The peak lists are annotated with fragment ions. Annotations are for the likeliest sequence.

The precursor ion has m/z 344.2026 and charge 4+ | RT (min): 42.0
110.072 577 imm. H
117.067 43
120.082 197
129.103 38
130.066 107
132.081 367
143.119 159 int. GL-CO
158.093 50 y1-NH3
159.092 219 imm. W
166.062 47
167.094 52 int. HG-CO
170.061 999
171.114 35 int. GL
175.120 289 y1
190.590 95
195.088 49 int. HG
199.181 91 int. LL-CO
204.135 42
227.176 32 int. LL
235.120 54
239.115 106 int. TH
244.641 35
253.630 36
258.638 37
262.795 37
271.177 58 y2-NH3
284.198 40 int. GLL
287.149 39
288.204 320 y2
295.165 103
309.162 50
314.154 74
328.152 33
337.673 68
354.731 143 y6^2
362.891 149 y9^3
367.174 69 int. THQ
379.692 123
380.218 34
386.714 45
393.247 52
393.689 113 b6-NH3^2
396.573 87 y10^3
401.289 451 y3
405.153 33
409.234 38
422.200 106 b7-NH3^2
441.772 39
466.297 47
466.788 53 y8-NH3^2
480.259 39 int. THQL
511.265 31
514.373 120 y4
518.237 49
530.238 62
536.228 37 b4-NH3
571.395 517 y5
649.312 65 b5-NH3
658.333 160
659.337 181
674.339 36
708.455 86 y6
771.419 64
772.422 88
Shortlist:
* WTHQLHGLLLR [99%]
PTMs: none
Formula: C64H100N20O14
Theoretical neutral mass: 1372.7728 Da
Precursor error: +6.2 ppm
Protein: Ankyrin repeat domain-containing protein SOWAHA (SOWAHA, Q2M3V2)
Stretches of unproven order: H3-L5

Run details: Sample organism: Homo sapiens. The sample: strain: HEK293; material: cells; fraction: 13. Digestion was done with trypsin. Fragmentation by HCD.